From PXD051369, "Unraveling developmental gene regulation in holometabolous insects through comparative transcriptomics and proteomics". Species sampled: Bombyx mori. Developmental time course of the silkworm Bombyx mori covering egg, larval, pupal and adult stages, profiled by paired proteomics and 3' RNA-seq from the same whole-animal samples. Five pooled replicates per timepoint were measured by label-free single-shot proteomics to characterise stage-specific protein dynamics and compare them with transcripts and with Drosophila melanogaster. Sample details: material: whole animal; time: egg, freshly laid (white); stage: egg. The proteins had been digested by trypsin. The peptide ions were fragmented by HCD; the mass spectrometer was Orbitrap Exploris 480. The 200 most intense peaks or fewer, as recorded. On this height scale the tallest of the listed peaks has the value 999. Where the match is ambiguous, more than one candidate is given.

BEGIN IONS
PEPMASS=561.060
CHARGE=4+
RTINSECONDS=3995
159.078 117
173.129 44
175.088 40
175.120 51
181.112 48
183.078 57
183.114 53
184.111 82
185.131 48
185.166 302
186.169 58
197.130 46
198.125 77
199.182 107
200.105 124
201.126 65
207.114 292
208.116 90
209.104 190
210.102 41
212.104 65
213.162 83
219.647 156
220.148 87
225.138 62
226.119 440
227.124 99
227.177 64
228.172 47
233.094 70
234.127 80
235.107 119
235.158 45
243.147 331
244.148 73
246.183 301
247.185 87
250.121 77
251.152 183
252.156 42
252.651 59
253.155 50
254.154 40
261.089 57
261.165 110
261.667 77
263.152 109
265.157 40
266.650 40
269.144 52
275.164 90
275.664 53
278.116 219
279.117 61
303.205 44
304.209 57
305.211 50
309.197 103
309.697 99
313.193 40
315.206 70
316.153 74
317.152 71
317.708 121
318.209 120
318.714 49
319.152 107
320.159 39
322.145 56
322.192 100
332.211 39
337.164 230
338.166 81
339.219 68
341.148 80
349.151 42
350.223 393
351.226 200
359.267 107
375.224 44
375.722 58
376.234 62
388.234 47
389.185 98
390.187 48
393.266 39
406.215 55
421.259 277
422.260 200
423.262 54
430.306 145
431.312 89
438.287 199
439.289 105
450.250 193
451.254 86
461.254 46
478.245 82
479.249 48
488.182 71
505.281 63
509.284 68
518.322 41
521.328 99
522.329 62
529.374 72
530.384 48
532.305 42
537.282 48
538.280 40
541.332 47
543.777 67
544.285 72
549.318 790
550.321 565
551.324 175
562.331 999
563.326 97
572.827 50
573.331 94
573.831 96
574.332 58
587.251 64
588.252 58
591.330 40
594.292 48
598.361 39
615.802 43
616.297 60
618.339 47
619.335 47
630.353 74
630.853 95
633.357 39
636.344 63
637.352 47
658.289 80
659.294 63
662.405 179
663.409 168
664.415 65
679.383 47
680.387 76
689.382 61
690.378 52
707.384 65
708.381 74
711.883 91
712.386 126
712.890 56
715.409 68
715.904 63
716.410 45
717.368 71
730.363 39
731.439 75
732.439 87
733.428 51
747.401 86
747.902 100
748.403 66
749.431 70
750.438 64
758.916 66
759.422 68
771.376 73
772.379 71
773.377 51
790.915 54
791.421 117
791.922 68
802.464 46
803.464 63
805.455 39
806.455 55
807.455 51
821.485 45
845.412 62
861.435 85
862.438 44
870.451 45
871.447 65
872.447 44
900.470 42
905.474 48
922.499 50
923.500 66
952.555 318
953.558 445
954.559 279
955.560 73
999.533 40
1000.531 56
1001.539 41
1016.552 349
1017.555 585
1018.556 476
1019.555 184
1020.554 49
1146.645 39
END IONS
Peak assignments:
- 246.183: y2 +VK
- 359.267: y3 +L
- 430.306: y4 +A
- 529.374: y5 +V
- 805.455: y7 +EM[Oxidation]
- 1016.552: y9 +PN
- 572.827: y10^2+ +K
- 213.162: b2 +VL
- 350.223: b3 +H
- 421.259: b4 +A
- 549.318: b5 +Q
- 275.164: b5^2+
- 662.405: b6 +I
- 749.431: b7 +S
- 375.224: b7^2+
- 228.172: y2-H2O
- 952.555: y9-CH4SO
- 999.533: y9-NH3
- 332.211: b3-H2O
- 266.650: b5-NH3^2+
- 802.464: b8-H2O
- 185.166: a2
- 393.266: a4
- 322.145: SAY internal
- 322.192: LHA internal
- 337.164: HAQ internal
- 341.148: PNE internal
- 349.151: AYN internal
- 450.250: LHAQ internal
- 488.182: PNEM[Oxidation] internal
- 587.251: PNEM[Oxidation]V internal
- 658.289: PNEM[Oxidation]VA internal
- 186.169: a2 iso1
- 247.185: y2 iso1
- 275.664: b5^2+ iso1
- 338.166: HAQ internal iso1
- 351.226: b3 iso1
- 431.312: y4 iso1
- 451.254: LHAQ internal iso1
- 550.321: b5 iso1
- 551.324: b5 iso2
- 659.294: PNEM[Oxidation]VA internal iso1
- 750.438: b7 iso1
Best hit: VLHAQISAYNKPNEM[Oxidation]VALVK
Conf.: near certain, 99%
Other candidates: none
PTMs: oxidation on M15
Explained intensity: 30%
Backbone bonds with an ion: 13 of 19
Residues the ladder does not order: V1-L2, A8-N10, P12-N13, E14-M15, V19-K20